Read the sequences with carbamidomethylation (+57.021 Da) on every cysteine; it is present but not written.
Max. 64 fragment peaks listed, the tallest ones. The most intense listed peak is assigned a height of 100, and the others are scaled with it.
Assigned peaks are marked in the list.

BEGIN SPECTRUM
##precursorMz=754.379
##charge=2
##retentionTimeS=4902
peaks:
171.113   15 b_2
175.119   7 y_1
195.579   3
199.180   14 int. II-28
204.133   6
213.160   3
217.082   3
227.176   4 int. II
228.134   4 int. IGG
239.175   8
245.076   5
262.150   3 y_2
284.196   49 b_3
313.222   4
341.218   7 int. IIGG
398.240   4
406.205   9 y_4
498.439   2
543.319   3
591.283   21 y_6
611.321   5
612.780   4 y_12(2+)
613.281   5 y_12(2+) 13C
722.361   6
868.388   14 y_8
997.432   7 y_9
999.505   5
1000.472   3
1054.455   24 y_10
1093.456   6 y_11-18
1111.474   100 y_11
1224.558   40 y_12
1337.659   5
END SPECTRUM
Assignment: GIIIGGENYGQGSSR (near certain)
Calculated mass: 1506.7427 Da | Bond coverage: 10 of 14 | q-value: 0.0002 | From protein: Aconitate hydratase A (aco, O67656) | Residues: 533-547 | Protein's organism: Aquifex aeolicus | Termini: one end was not made by the enzyme

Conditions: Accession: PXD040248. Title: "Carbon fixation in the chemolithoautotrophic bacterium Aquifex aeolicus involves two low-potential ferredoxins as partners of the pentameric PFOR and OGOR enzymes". The sample comes from Aquifex aeolicus. Sample conditions: strain: VF5; material: cells; medium: SME mineral medium with thiosulfate under H2/CO2; time: late exponential phase; extract: total protein extract (5% SDS), S-Trap digestion. Digestion was done with trypsin. Note that the data were acquired on Q Exactive with HCD fragmentation.